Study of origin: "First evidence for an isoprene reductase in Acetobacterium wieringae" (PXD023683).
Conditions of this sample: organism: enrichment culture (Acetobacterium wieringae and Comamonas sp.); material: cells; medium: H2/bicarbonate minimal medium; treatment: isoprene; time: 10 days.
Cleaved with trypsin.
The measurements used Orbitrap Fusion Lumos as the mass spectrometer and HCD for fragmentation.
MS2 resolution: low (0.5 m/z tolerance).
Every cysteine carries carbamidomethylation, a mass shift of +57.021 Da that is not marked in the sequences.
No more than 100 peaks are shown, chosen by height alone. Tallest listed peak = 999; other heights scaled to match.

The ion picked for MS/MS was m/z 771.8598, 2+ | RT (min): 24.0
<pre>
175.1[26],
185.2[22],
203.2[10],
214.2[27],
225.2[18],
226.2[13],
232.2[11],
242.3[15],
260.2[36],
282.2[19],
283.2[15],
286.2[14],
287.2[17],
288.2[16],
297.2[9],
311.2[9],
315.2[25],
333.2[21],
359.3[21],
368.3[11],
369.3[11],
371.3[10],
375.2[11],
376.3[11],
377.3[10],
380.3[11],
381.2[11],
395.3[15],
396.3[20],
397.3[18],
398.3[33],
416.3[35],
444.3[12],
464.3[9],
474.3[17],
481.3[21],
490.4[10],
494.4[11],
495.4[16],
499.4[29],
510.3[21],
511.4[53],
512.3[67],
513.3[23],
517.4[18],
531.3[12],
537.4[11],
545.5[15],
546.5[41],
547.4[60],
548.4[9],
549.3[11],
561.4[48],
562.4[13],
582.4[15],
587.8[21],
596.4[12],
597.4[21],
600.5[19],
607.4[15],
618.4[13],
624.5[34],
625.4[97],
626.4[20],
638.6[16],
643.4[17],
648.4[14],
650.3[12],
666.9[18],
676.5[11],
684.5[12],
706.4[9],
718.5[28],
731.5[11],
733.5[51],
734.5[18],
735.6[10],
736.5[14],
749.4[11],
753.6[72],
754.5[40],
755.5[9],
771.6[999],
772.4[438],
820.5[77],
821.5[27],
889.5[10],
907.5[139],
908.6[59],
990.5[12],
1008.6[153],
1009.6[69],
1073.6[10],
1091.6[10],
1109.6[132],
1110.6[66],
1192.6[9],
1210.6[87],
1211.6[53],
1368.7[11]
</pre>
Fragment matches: 260.2: y(2) | 359.3: y(3) | 474.3: y(4) | 561.4: y(5) | 676.5: y(6) | 733.5: y(7) | 820.5: y(8) | 907.5: y(9) | 1008.6: y(10) | 1109.6: y(11) | 1210.6: y(12) | 175.1: b(2) | 232.2: b(3) | 333.2: b(4) | 242.3: y(2)-H2O | 889.5: y(9)-H2O | 990.5: y(10)-H2O | 1091.6: y(11)-H2O | 1192.6: y(12)-H2O | 214.2: b(3)-H2O | 315.2: b(4)-H2O | 416.3: b(5)-H2O | 517.4: b(6)-H2O | 618.4: b(7)-H2O | 562.4: y(5) isotope | 734.5: y(7) isotope | 821.5: y(8) isotope | 908.6: y(9) isotope | 1009.6: y(10) isotope | 1110.6: y(11) isotope | 1211.6: y(12) isotope
What it could be:
  SSGTTTTSSGDSDVIK (99%)
PTMs: none | Bonds covered: 13 of 15 | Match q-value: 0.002 | Measured neutral mass: 1541.705 Da | Peptide ends: one end was not made by the enzyme | Order not fixed by the main ion series: I15-K16